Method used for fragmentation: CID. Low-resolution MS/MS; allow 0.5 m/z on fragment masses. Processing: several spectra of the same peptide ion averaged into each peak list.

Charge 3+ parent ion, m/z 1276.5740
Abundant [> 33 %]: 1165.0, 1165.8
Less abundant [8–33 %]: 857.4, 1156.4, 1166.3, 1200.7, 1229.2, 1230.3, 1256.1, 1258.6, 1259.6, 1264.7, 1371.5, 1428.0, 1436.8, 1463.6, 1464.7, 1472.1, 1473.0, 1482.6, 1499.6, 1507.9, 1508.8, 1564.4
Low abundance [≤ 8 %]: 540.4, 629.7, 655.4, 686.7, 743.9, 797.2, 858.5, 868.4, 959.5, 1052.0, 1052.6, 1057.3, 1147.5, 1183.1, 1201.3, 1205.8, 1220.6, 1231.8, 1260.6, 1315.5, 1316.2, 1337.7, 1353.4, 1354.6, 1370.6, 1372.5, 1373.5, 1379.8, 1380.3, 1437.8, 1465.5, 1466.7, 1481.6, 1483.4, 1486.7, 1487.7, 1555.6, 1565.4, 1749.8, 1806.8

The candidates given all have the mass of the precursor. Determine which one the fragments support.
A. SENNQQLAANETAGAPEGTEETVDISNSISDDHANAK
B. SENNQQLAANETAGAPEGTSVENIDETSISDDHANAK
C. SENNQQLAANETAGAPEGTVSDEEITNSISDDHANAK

Which one? A, SENNQQLAANETAGAPEGTEETVDISNSISDDHANAK. Matched b and y fragment ions: 23 for A, 18 for B and 18 for C.

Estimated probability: 99%
Explained peaks:
y22^2	1165.0
y24^2 or b24^2	1229.2
y30^2	1507.9
y29^2	1472.1
y22-18^2 or y22-17^2	1156.4
y12	1258.6
y28^2	1436.8
b15	1499.6
b15-17	1482.6
y31^2	1564.4
y12+i	1259.6
y13 or b13	1371.5
y25^2	1264.7
y23^2	1200.7
y8	857.4
y28-18^2 or y28-17^2	1428.0
y29-17^2 or y29-18^2	1463.6
b15-18	1481.6
y20^2	1052.0
y27-18^2	1370.6
b8-17	868.4
y14	1486.7
b15-17+i	1483.4
y14^2	743.9
y14+i	1487.7
y10	1057.3
y12^2	629.7
y27^2	1379.8
y6	655.4
y5	540.4
y8+i	858.5
b7-17	797.2